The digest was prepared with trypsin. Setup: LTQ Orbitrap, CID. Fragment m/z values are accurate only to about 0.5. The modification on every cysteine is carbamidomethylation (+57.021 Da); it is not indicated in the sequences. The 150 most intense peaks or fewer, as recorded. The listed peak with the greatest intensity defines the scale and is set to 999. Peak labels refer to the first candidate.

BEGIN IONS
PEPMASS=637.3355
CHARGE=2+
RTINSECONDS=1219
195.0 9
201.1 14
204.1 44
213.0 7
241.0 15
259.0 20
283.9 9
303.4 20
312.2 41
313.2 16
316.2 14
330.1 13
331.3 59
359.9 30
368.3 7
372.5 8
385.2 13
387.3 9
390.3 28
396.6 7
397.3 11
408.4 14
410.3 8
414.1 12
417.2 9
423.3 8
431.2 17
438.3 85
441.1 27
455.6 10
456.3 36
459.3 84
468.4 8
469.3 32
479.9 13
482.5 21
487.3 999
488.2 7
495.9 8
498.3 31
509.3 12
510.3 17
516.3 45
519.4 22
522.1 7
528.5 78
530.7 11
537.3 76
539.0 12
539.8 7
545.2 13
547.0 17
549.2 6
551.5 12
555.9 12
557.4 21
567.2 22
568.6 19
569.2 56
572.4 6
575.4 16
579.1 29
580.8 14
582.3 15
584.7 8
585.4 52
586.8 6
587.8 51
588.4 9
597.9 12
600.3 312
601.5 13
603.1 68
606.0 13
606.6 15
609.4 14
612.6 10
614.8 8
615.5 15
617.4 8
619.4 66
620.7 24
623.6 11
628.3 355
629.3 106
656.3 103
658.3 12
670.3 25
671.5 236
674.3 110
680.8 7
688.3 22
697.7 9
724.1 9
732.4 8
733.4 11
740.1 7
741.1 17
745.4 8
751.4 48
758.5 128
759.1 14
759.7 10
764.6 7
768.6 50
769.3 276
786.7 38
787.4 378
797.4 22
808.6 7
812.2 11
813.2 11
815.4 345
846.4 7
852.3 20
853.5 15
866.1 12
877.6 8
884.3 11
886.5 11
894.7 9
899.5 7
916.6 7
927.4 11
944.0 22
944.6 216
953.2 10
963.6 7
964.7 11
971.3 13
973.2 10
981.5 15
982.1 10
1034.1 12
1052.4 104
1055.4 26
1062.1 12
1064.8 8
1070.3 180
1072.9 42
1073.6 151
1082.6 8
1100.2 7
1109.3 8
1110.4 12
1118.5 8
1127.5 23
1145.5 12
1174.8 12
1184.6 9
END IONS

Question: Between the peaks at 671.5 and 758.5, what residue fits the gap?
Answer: Gap 87.0: serine (S), residue mass 87.0.

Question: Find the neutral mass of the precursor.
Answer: 1272.656 Da, i.e. (m/z − 1.00728) × 2.

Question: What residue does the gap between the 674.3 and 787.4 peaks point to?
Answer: Spacing 113.1 -> leucine or isoleucine (L/I), residue mass 113.1.

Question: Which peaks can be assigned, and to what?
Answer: y2 204.1 | y4 390.3 | y5 487.3 | y6 600.3 | y7 671.5 | y8 758.5 | y9 815.4 | y10 944.6 | y11 1073.6 | y11(2+) 537.3 | y12(2+) 587.8 | b4 459.3 | b5 516.3 | b6 603.1 | b7 674.3 | b8 787.4 | b12 1127.5 | y5-H2O 469.3 | y9-H2O 797.4 | b3-H2O 312.2 | b5-H2O 498.3 | b6-H2O 585.4 | b7-H2O 656.3 | b8-H2O 769.3 | precursor-H2O(2+) 628.3 | y5 M+1 488.2 | y6 M+1 601.5

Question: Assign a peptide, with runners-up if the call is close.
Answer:
#1 VTEEGSALPSVGK (0.99)

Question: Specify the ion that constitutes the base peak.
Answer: That peak, m/z 487.3, is y5: the last 5 residues (PSVGK), charge 1+.

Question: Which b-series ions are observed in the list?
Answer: b4, b5, b6, b7, b8 and b12.